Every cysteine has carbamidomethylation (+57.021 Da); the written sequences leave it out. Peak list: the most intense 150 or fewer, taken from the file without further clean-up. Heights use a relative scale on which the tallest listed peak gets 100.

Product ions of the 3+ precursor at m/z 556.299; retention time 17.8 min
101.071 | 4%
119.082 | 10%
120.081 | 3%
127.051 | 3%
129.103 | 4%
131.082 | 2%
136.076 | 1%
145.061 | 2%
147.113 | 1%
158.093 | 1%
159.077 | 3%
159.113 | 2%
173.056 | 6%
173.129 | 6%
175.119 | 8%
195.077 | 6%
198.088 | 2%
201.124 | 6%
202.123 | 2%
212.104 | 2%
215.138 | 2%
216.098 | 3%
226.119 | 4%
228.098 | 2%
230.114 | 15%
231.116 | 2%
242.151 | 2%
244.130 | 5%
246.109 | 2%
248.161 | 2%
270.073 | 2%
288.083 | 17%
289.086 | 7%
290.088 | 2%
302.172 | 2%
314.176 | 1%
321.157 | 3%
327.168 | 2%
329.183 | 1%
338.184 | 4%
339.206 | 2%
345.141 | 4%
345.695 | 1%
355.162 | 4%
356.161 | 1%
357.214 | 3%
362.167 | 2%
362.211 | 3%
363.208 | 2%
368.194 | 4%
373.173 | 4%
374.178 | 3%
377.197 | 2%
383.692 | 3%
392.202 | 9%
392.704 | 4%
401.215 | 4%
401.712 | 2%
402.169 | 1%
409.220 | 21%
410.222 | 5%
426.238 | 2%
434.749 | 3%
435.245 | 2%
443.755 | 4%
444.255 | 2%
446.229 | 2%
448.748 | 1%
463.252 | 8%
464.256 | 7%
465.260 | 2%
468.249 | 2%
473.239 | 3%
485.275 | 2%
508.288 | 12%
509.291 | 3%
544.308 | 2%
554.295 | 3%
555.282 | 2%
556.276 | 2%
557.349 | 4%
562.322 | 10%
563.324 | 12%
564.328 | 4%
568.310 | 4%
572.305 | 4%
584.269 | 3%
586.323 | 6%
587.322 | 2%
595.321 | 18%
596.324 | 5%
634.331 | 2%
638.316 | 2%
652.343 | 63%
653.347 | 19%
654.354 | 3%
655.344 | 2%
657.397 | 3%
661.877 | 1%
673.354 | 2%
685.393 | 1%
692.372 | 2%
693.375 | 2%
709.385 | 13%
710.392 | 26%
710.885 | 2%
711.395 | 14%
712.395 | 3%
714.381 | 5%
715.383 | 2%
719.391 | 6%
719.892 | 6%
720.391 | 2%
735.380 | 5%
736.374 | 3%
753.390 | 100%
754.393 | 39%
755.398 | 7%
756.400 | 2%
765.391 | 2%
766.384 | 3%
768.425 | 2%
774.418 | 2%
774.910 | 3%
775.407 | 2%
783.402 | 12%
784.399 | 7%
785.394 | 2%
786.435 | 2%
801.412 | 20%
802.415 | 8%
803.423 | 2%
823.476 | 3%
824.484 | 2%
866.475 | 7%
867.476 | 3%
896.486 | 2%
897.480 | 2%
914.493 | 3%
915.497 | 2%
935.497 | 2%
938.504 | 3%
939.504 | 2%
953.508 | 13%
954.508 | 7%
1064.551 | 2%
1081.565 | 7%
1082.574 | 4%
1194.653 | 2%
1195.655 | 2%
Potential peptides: {"TQDKIQSITGSVAYR": 0.99}
Formula: C71H119N21O25
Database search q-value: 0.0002
Fragment ions:
101.071  immonium Q
127.051  int(GS-18)
131.082  int(TG-28)
136.076  immonium Y
145.061  int(GS)
158.093  y1-17
159.077  int(TG)
173.129  int(SI-28)
175.119  y1
198.088  int(QS-18)
201.124  int(SI)
212.104  b2-18
215.138  int(IT)
216.098  int(QS)
228.098  int(TGS-18)
230.114  b2
231.116  b2 isotope
242.151  int(IQ)
244.130  int(DK)
246.109  int(TGS)
302.172  int(SIT)
321.157  y2-17
329.183  int(IQS)
338.184  y2
345.141  b3
357.214  int(DKI)
368.194  y7-18^2
377.197  y7^2
392.202  b7-18^2
392.704  b7-18^2 isotope
409.220  y3
410.222  y3 isotope
448.748  b8-18^2
468.249  y9-18^2
473.239  b4
485.275  int(QDKI)
508.288  y4
509.291  y4 isotope
568.310  b5-18
586.323  b5
587.322  b5 isotope
595.321  y5
596.324  y5 isotope
634.331  y6-18
652.343  y6
653.347  y6 isotope
654.354  y6 2nd isotope
661.877  y12^2
710.392  y13-18^2
714.381  b6
715.383  b6 isotope
719.391  y13^2
719.892  y13^2 isotope
720.391  y13^2 2nd isotope
735.380  y7-18
753.390  y7
754.393  y7 isotope
755.398  y7 2nd isotope
756.400  y7 3rd isotope
774.418  y14-18^2
774.910  y14-17^2
775.407  y14-17^2 isotope
783.402  b7-18
784.399  b7-18 isotope
801.412  b7
802.415  b7 isotope
803.423  b7 2nd isotope
866.475  y8
867.476  y8 isotope
896.486  b8-18
914.493  b8
915.497  b8 isotope
935.497  y9-18
953.508  y9
954.508  y9 isotope
1081.565  y10
1082.574  y10 isotope
1194.653  y11
1195.655  y11 isotope

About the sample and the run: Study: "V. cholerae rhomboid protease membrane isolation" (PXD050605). Taxonomy: Vibrio cholerae O1 biovar El Tor str. N16961. Digestion protease: trypsin. The experiment used Orbitrap Fusion Lumos as its mass spectrometer.